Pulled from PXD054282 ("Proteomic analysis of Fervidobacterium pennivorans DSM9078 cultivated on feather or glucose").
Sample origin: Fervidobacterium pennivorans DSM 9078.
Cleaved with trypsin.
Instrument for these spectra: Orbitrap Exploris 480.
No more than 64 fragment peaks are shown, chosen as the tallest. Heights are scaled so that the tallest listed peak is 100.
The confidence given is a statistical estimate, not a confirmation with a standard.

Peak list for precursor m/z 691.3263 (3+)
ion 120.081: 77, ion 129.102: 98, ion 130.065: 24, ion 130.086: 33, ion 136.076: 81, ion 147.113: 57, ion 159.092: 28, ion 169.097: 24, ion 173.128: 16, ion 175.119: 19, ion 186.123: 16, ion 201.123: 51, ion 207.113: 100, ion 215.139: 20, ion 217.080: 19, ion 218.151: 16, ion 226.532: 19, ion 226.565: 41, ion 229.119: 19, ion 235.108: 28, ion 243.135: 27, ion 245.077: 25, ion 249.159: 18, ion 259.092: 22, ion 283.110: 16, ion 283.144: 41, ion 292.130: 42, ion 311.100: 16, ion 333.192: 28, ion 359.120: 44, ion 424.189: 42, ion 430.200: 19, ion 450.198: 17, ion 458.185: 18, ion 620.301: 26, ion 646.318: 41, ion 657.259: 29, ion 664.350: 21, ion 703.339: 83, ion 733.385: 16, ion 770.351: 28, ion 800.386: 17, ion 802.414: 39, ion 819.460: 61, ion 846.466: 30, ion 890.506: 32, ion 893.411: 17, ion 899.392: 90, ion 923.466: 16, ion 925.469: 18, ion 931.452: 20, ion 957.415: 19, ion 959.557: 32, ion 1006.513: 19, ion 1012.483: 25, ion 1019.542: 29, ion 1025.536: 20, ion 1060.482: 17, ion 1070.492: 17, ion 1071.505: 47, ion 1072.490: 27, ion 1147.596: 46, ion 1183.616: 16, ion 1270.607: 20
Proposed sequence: SM(ox)GHEVLEIEEVGPSEWK
Estimated probability: 99%
Mods: oxidation on M2
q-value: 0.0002
Source protein: Redox protein, regulator of disulfide bond formation (Ferpe_0831, H9UBQ4)
Organism: Fervidobacterium pennivorans
Stretches of unproven order: S1-V6, P14-E16
Peak assignments: 147.11 [y(1)], 333.19 [y(2)], 646.32 [y(5)], 703.34 [y(6)], 802.41 [y(7)], 931.45 [y(8)], 1060.48 [y(9)], 657.26 [b(6)], 770.35 [b(7)], 899.39 [b(8)], 450.20 [b(8)++], 1012.48 [b(9)], 129.10 [y(1)-H2O], 130.09 [y(1)-NH3], 159.09 [immonium W]